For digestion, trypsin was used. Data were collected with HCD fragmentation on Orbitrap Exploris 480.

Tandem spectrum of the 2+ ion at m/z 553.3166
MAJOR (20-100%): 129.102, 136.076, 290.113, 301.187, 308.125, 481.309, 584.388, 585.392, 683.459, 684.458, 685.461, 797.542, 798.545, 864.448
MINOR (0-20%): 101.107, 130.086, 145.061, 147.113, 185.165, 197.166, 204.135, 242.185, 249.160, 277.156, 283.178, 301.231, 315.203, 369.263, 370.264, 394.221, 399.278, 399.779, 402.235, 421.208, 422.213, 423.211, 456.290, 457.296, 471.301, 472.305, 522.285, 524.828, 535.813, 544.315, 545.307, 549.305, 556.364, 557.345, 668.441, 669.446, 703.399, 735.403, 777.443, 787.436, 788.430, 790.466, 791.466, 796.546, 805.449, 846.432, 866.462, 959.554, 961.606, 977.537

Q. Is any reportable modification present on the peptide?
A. No modifications to list.

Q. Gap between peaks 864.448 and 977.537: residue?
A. For a gap of 113.089, the match is leucine or isoleucine (L/I), with residue mass 113.084.

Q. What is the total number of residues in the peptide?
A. 10 amino acid residues.

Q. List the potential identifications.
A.
* KLESVFTPGK [near certain, 99%]

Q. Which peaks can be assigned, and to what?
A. y1 at 147.11, y2 at 204.14, y3 at 301.19, y4 at 402.24, y5 at 549.31, y7 at 735.40, y8 at 864.45, y9 at 977.54, b2 at 242.19, b7 at 805.45, y1-H2O at 129.10, y1-NH3 at 130.09, y3-H2O at 283.18, y8-H2O at 846.43, b7-H2O at 787.44, b7-NH3 at 788.43, b7-H2O++ at 394.22, a1 at 101.11, p-H2O++ at 544.32
Probable co-eluting peptide: GSYLVIRPAK (2+), giving b2 at 145.06, b3 at 308.13, y3 at 315.20, b4 at 421.21, y4 at 471.30, y5 at 584.39, y6 at 683.46, y7 at 796.55